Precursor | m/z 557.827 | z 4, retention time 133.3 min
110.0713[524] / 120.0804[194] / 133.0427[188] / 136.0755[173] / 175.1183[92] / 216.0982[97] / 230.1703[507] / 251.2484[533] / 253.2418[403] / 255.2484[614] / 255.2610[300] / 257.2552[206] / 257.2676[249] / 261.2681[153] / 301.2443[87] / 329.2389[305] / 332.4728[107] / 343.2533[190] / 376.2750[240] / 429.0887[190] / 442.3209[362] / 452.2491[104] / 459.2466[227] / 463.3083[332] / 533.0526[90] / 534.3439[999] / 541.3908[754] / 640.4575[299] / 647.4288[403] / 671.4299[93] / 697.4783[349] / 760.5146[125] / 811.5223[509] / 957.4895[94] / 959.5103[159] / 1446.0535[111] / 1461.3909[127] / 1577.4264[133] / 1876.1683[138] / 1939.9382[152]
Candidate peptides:
1) (tmt)-VLVVGNPANTNC(cam)LIASK(tmt)	0.99
Molecular formula: C92[13C]8H172N24[15N]2O28S
Calculated monoisotopic mass: 2227.2764 Da
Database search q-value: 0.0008
Measured neutral mass: 2227.279 Da
Order not shown by the fragments: P7-C12
Peak annotations: {"imm(C(cam))": 133.0427, "internal NT": 216.0982, "intact tag": 230.1703, "a(1)+": 301.2443, "b(1)+": 329.2389, "y(1)+": 376.2750, "b(2)+": 442.3209, "y(2)+": 463.3083, "y(3)+": 534.3439, "b(3)+": 541.3908, "b(4)+": 640.4575, "y(4)+": 647.4288, "b(5)+": 697.4783, "y(5)+": 760.5146, "b(6)+": 811.5223}

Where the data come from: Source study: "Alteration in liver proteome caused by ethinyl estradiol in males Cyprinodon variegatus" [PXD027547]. Taxonomy: Cyprinodon variegatus. Experimental condition: run type: fraction series; material: liver; sex: male; TMT mix: 5 ethinyl estradiol 100 ng/L pools and 5 solvent control (DMSO) pools; time: 7 days exposure. Digestion protease: trypsin. Analysis was carried out on LTQ Orbitrap Elite.